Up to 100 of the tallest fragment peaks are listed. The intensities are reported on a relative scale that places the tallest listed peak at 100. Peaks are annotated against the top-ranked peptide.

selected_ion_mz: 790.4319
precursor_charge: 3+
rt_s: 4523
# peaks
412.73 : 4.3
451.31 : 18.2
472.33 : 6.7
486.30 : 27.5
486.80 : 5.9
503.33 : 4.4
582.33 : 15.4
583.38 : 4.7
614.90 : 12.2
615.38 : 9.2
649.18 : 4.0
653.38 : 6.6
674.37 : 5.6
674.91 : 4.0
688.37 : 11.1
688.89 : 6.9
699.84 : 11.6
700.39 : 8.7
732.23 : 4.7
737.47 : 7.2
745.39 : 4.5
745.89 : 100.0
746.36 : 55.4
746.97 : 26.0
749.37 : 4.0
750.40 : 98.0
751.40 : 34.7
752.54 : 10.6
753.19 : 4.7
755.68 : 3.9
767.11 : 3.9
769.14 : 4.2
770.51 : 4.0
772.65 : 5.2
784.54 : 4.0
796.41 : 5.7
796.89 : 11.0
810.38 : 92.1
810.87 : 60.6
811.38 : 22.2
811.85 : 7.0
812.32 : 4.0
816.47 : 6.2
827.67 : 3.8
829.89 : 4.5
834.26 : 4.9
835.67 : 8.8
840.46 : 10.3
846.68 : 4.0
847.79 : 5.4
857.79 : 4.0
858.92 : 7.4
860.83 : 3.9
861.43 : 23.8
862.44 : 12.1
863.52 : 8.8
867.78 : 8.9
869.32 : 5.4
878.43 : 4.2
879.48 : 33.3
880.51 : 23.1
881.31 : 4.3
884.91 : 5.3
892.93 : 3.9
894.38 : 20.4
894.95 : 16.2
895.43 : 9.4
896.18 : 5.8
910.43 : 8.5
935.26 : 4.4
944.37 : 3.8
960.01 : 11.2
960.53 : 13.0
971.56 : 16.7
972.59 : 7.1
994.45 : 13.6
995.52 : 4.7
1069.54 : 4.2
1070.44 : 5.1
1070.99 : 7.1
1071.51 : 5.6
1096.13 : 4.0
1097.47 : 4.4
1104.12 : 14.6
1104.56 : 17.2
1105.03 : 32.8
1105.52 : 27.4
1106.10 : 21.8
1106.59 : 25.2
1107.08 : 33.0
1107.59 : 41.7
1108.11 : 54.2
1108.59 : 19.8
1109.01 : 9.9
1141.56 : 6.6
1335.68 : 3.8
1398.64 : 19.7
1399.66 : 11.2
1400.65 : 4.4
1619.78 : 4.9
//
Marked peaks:
451.31,y1 +K(+304.21)
582.33,y2 +M
653.38,y3 +A
750.40,y4 +P
879.48,y5 +E
994.45,y6 +D
1141.56,y7 +F
1398.64,y9 +PC(+57.02)
699.84,y9 2+
737.47,b1 +(+304.21)-K(+304.21)
412.73,b2 2+ +S
971.56,b3 +F
486.30,b3 2+
614.90,b5 2+ +PC(+57.02)
688.37,b6 2+ +F
745.89,b7 2+ +D
1619.78,b8 +E
810.38,b8 2+
858.92,b9 2+ +P
894.38,b10 2+ +A
960.01,b11 2+ +M
861.43,y5-H2O
583.38,y2 isotope
751.40,y4 isotope
880.51,y5 isotope
972.59,b3 isotope
995.52,y6 isotope
1399.66,y9 isotope
Top candidate: (+304.21)-K(+304.21)SFPC(+57.02)FDEPAMK(+304.21) (0.99)
Mods: a TMTpro tag on the N-terminus, a TMTpro tag on K1, carbamidomethylation on C5 and a TMTpro tag on K12; Calculated mass: 2368.2741 Da; Matched intensity: 45%; Backbone bonds with an ion: 10 of 11; Protein: Aminopeptidase (ANPEP, F6VKN1); Position in protein: 220-231; Taxon: Macaca mulatta; Precursor neutral mass: 2368.274 Da; Residues whose order the peaks leave open: P4-C5

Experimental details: Sample: Macaca mulatta. Sample conditions: run type: fraction series; material: seminal fluid; mixed conditions: pre-THC, moderate THC, heavy THC and post-discontinuation samples plus pooled reference. Enzyme used for proteolysis: trypsin. Acquisition was done on Orbitrap Fusion. Fragments were measured at unit resolution, so match them within 0.5 m/z.